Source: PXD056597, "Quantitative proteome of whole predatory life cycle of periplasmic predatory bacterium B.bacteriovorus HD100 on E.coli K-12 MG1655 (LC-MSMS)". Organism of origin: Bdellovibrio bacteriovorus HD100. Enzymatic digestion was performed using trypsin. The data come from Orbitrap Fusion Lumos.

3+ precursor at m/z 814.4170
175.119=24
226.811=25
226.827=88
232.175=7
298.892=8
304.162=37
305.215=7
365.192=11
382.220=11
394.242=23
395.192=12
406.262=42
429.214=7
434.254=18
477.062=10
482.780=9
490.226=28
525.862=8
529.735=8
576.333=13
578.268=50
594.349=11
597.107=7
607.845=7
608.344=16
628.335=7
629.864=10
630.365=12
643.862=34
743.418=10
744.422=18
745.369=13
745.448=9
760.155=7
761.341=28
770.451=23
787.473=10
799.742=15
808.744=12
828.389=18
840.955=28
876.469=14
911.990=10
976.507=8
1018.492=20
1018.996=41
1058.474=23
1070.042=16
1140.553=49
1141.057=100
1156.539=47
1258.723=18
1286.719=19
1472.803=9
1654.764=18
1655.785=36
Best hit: [+304.2071]-TPQRPPAYAPPAEAAEGEER
Confidence in the match: confident
Not ruled out: none
Modifications: a TMTpro tag on the N-terminus
Monoisotopic mass: 2440.2307 Da
Share of listed intensity explained: 51%
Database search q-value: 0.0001
Neutral mass: 2440.229 Da
Residues whose order the peaks leave open: P2-R4, P5-Y8, P11-E13, G17-E18
Peak annotations: 175.12 y1, 304.16 y2, 305.22 tag ion, 382.22 PQR internal, 394.24 b4²⁺, 395.19 PPAE internal, 406.26 b1, 429.21 PPAY internal, 434.25 b5-NH3²⁺, 482.78 b6-NH3²⁺, 490.23 y4, 529.74 y10²⁺, 578.27 y11²⁺, 608.34 b8²⁺, 643.86 b9²⁺, 761.34 y7, 770.45 b4-NH3, 787.47 b4, 808.74 prec-NH3³⁺, 840.96 b13²⁺, 876.47 b14²⁺, 911.99 b15²⁺, 976.51 b16²⁺, 1018.49 y19²⁺, 1019.00 y19²⁺ isotope, 1058.47 y10, 1258.72 a9, 1286.72 b9, 1654.76 y16